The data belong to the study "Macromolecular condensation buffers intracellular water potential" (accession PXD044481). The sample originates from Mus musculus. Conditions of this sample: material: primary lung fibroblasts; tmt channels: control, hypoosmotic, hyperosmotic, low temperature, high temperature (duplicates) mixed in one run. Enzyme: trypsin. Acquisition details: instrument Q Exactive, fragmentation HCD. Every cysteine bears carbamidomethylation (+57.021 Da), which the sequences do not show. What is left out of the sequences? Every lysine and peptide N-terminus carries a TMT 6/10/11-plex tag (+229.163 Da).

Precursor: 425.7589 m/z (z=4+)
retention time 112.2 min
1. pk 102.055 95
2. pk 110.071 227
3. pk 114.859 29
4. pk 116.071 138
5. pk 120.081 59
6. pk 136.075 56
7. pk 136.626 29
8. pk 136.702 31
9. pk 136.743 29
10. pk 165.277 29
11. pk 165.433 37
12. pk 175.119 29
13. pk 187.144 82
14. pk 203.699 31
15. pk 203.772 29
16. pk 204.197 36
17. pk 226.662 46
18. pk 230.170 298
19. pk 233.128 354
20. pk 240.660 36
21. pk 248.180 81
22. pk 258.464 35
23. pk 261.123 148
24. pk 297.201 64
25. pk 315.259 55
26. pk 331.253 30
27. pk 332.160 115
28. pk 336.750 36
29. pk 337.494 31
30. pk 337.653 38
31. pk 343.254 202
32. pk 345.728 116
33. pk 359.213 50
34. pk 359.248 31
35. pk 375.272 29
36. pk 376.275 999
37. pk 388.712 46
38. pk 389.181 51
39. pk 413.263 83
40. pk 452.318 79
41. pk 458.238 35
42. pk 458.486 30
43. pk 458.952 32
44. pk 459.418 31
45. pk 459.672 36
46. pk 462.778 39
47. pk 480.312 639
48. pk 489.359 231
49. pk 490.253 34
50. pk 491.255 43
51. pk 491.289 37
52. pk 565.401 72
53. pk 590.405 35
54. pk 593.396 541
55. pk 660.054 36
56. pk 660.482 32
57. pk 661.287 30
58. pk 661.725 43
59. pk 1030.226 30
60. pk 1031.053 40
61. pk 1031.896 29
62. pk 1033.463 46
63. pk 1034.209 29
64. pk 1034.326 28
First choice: LHIPYAGETLK - 99%
PTMs: only the fixed ones
Precursor error: -0.6 ppm
Matched intensity: 73%
Protein: BRISC and BRCA1-A complex member 2 (Babam2, Q8K3W0)
Protein's organism: Mus musculus
Residues the ladder does not order: Y5-A6
Peak identities:
376.28,y1
480.31,b2
593.40,b3
233.13,internal PY-CO
230.17,whole tag
489.36,y2
110.07,imm H
343.25,b1
261.12,internal PY
345.73,b4++
332.16,internal PYA
102.06,imm E
452.32,a2
565.40,a3
297.20,b3++
136.08,imm Y
315.26,a1
389.18,internal PYAG
462.78,b6++
491.29,b7++
240.66,b2++
590.41,y3
359.25,y1-NH3